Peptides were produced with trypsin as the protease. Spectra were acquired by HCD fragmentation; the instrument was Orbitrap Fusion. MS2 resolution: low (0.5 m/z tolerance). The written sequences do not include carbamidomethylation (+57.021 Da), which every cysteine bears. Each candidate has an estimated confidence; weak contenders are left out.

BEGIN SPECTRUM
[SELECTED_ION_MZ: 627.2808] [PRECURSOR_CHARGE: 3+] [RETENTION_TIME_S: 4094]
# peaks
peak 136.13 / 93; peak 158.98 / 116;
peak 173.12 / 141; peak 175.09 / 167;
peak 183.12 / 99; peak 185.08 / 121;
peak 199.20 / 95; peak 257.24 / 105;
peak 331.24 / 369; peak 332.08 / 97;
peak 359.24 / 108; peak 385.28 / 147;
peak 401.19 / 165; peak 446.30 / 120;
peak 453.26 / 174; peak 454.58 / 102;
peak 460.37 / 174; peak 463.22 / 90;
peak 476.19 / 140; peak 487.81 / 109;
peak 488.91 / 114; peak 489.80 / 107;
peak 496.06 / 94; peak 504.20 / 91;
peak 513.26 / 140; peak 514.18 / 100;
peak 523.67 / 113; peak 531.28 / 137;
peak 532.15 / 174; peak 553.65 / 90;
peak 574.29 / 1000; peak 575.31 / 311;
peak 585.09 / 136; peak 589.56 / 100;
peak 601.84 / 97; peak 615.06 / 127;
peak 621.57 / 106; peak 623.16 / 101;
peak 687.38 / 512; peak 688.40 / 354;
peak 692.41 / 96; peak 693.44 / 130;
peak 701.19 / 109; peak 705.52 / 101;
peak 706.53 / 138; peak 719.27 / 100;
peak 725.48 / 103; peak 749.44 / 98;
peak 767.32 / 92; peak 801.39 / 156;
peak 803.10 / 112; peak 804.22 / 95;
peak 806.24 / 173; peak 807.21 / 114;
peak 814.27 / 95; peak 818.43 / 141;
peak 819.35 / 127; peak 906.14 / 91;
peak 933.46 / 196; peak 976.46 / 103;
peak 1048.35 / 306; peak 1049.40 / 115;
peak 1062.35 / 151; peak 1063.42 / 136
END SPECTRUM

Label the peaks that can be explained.
175.09: y1 +R
331.24: y3 +GV
460.37: y4 +E
574.29: y5 +N
687.38: y6 +I
818.43: y7 +M
933.46: y8 +D
1048.35: y9 +D
359.24: b3 +WDG
531.28: b5 +AT
719.27: b7 +MG
1062.35: b10 +LDD
801.39: y7-NH3
513.26: b5-H2O
621.57: prec-H2O^3+
575.31: y5 isotope
1049.40: y9 isotope

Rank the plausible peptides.
WDGATMGLDDMINEGVR (0.99)

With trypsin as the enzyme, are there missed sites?
There are none.

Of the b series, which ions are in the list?
b3, b5, b7 and b10.

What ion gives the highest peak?
The peak at m/z 574.29 is assigned to y5, which represents the last 5 residues (NEGVR), charge 1+.

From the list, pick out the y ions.
y1, y3, y4, y5, y6, y7, y8 and y9.